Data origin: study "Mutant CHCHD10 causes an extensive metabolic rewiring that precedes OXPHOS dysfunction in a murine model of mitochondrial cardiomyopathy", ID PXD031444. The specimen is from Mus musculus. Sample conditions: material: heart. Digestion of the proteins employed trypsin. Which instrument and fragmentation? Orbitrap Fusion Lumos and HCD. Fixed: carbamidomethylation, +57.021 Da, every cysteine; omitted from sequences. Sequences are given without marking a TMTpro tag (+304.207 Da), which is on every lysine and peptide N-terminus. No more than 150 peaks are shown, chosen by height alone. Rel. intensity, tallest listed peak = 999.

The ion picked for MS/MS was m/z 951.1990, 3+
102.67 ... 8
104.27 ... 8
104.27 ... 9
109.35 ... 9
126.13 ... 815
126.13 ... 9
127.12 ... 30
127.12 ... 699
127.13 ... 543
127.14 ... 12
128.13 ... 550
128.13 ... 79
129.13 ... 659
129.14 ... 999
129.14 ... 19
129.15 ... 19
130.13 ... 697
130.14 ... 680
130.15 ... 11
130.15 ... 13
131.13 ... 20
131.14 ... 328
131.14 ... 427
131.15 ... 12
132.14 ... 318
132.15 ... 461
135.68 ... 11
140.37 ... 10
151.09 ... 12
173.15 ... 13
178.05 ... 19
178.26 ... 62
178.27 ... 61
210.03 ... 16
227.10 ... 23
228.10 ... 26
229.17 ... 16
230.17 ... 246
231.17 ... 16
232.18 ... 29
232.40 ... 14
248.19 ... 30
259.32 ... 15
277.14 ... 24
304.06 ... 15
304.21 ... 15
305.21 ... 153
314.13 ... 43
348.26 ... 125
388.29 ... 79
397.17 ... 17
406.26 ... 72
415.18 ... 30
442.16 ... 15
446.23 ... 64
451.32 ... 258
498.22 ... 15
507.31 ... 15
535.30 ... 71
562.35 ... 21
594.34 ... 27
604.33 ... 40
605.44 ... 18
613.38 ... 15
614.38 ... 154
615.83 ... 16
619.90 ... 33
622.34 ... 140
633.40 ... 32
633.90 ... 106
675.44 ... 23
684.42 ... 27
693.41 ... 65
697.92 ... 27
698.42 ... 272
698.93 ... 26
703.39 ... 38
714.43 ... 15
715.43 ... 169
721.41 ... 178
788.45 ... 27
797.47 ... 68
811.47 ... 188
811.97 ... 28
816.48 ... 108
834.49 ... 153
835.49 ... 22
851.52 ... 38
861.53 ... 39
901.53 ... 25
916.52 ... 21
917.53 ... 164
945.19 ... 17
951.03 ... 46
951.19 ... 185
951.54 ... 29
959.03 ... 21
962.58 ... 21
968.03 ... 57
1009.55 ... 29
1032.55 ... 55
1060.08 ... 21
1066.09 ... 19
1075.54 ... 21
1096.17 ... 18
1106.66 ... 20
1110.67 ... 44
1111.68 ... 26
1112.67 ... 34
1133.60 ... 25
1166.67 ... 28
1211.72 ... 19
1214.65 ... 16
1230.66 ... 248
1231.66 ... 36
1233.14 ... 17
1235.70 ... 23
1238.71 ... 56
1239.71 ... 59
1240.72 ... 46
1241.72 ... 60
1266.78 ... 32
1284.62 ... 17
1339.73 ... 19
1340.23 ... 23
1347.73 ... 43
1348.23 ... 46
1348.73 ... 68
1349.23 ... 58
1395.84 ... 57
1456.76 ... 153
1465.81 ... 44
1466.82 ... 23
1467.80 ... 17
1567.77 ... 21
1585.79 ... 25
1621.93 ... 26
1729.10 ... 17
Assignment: TQ(deam)SVLKEPEPTDTTTYK - 99%
PTMs: deamidation on Q2
Backbone bonds with an ion: 15 of 16
From protein: NADH dehydrogenase [ubiquinone] flavoprotein 3, mitochondrial (Ndufv3, Q8BK30)
Organism: Mus musculus
Measured neutral mass: 2850.575 Da
Labelled peaks: 126.13 -> reporter ion; 126.13 -> reporter ion; 127.12 -> reporter ion; 127.12 -> reporter ion; 127.13 -> reporter ion; 127.14 -> reporter ion; 128.13 -> reporter ion; 128.13 -> reporter ion; 129.13 -> reporter ion; 129.14 -> reporter ion; 129.14 -> reporter ion; 129.15 -> reporter ion; 130.13 -> reporter ion; 130.14 -> reporter ion; 130.15 -> reporter ion; 131.13 -> reporter ion; 131.14 -> reporter ion; 131.14 -> reporter ion; 131.15 -> reporter ion; 132.14 -> reporter ion; 132.15 -> reporter ion; 227.10 -> int. EP; 305.21 -> whole tag; 314.13 -> int. PTD; 406.26 -> b1; 415.18 -> int. PTDT; 451.32 -> y1; 507.31 -> a2; 535.30 -> b2; 562.35 -> int. KE; 594.34 -> a3; 604.33 -> b3-H2O; 614.38 -> y2; 615.83 -> y8^2; 622.34 -> b3; 633.90 -> b6^2; 675.44 -> int. LKE; 693.41 -> a4; 698.42 -> b7^2; 698.93 -> b7^2 iso1; 703.39 -> b4-H2O; 715.43 -> y3; 721.41 -> b4; 788.45 -> int. KEPE; 811.47 -> b9^2; 811.97 -> b9^2 iso1; 816.48 -> y4; 834.49 -> b5; 917.53 -> y5; 945.19 -> prec-H2O^3; 951.19 -> prec^3; 959.03 -> b12-H2O^2; 968.03 -> b12^2; 1009.55 -> y12^2; 1032.55 -> y6; 1060.08 -> b14-H2O^2; 1066.09 -> y13^2; 1133.60 -> y7; 1230.66 -> y8; 1231.66 -> y8 iso1; 1266.78 -> b6; 1395.84 -> b7; 1456.76 -> y10; 1567.77 -> y11-H2O; 1585.79 -> y11; 1621.93 -> b9